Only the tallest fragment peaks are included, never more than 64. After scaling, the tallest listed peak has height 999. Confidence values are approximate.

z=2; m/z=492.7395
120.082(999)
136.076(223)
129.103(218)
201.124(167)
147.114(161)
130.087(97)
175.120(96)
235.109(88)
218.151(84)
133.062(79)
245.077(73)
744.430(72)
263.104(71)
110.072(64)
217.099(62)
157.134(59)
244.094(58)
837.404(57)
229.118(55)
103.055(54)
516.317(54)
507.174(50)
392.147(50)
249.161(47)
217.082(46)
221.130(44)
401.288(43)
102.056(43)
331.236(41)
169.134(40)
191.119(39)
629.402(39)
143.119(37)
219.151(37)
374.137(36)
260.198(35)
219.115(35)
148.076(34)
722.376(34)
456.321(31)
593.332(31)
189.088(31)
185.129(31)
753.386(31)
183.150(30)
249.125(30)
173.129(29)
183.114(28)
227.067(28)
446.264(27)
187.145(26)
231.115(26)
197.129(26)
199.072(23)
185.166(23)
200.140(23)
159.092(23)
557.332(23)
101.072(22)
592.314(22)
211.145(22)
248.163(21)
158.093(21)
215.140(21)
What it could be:
1. FDEFDIAK: 99%
Modifications: none
Molecular formula: C46H65N9O15
Calculated mass: 983.4600 Da
Intensity explained: 60%
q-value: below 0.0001
Fragment annotation: 102.056 [immonium E], 120.082 [immonium F], 129.103 [y1-H2O], 130.087 [y1-NH3], 147.114 [y1], 157.134 [internal-IA-CO], 185.129 [internal-IA], 200.140 [y2-H2O], 201.124 [y2-NH3], 217.082 [internal-DE-CO], 218.151 [y2], 227.067 [internal-DE-H2O], 229.118 [internal-DI], 235.109 [a2], 245.077 [internal-DE], 263.104 [b2], 331.236 [y3], 374.137 [b3-H2O], 392.147 [b3], 446.264 [y4], 507.174 [internal-DEFD], 593.332 [y5], 722.376 [y6], 837.404 [y7]

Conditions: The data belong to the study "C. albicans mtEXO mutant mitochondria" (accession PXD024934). Organism of origin: Candida albicans. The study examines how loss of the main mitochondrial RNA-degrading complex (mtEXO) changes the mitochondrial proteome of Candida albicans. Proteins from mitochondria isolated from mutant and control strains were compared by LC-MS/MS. Experimental condition: material: isolated mitochondria; extract: FASP trypsin digest. Protease: trypsin. Note that the data were acquired on LTQ Orbitrap Elite with HCD fragmentation.